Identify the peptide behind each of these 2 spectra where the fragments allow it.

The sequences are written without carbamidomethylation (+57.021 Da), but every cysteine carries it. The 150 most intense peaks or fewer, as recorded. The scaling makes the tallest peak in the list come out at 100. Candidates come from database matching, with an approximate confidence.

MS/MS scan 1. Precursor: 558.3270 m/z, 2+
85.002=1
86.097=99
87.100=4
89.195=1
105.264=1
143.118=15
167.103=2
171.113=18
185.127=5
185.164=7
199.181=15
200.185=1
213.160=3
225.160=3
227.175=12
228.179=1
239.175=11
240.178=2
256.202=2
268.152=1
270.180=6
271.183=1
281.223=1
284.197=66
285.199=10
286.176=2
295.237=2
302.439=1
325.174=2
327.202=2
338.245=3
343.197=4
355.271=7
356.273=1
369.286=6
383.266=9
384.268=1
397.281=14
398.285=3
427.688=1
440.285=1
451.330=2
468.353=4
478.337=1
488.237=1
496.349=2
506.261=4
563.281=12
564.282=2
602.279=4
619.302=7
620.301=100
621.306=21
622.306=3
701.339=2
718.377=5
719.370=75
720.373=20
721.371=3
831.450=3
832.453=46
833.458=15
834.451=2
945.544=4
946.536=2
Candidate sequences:
1. ALVIVMGKEGV	low, 50%
2. anything else	low, 50%
Marked peaks:
y6: 620.301
L/I immonium: 86.097
y7: 719.370
b3: 284.197
y8: 832.453
y6 isotope: 621.306
y7 isotope: 720.373
y8 isotope: 833.458
b4: 397.281
b3 isotope: 285.199
internal LV-CO: 185.164
a4: 369.286
b2: 185.127
L/I immonium isotope: 87.100
a5: 468.353
y7 2nd isotope: 721.371
internal LV: 213.160
b4 isotope: 398.285
y6 2nd isotope: 622.306
a3: 256.202
b5: 496.349
b5-H2O: 478.337

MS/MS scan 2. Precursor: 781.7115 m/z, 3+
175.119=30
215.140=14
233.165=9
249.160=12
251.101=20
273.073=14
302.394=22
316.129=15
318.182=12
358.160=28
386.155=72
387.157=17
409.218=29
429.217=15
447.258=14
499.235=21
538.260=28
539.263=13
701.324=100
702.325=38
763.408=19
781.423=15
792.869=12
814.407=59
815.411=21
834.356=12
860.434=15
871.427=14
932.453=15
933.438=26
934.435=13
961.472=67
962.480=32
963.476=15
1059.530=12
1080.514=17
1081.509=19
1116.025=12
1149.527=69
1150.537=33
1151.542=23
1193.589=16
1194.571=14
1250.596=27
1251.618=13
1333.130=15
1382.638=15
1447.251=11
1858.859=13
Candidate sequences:
1. NYAEAK[Carbamyl]DVFLGMFLYEYAR	low, 40%
2. [Carbamyl]-NYAEAKDVFLGMFLYEYAR	low, 40%
3. anything else	very low, 20%
The peaks do not settle the modification site.
Marked peaks (best match):
y5: 701.324
y9: 1149.527
y7: 961.472
y6: 814.407
y5 isotope: 702.325
y9 isotope: 1150.537
y7 isotope: 962.480
y1: 175.119
y3: 409.218
y4: 538.260
y9 2nd isotope: 1151.542
y6 isotope: 815.411
b9: 1081.509
y7 2nd isotope: 963.476
b12: 1382.638
b10: 1194.571
b11: 1251.618
y4 isotope: 539.263
internal FLG: 318.182

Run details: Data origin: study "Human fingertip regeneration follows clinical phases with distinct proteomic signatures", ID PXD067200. The sample analysed here came from Homo sapiens. Wound fluid proteins separated by gel; gel regions excised, reduced, alkylated, in-gel trypsin digested; retention time peptide standards spiked; nano-LC with trap column, 90 min gradient; Q Exactive HF data-dependent acquisition, label-free. Proteolysis: trypsin. Acquisition was done on Q Exactive HF.